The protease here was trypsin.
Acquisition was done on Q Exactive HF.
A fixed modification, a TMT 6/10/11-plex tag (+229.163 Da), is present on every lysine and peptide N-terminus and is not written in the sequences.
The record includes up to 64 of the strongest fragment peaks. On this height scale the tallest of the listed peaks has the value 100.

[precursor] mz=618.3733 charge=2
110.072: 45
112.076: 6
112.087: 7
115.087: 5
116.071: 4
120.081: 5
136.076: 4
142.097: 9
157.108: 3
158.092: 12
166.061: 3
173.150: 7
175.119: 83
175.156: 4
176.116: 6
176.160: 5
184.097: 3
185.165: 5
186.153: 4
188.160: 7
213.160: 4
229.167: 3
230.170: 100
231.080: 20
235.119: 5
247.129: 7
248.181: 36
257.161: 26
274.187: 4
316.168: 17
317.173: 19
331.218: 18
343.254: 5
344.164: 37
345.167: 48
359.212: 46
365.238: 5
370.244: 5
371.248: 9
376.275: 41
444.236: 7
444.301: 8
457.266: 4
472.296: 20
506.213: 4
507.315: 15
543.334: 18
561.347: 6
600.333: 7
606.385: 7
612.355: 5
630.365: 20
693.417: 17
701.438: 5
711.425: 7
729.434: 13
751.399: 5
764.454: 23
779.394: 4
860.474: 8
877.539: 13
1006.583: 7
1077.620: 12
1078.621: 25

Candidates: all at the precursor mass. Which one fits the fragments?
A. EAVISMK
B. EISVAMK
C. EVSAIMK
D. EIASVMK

D. Ion matches (b and y): 6 for A, 8 for B, 6 for C and 12 for D.

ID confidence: 99%
Ion assignments: 230.17 (whole tag), 331.22 (a1+), 359.21 (b1+), 376.28 (y1+), 444.30 (a2+), 472.30 (b2+), 507.32 (y2+), 543.33 (b3+), 606.39 (y3+), 612.36 (b4-H2O+), 630.37 (b4+), 693.42 (y4+), 701.44 (a5+), 711.43 (b5-H2O+), 729.43 (b5+), 764.45 (y5+), 860.47 (b6+), 877.54 (y6+)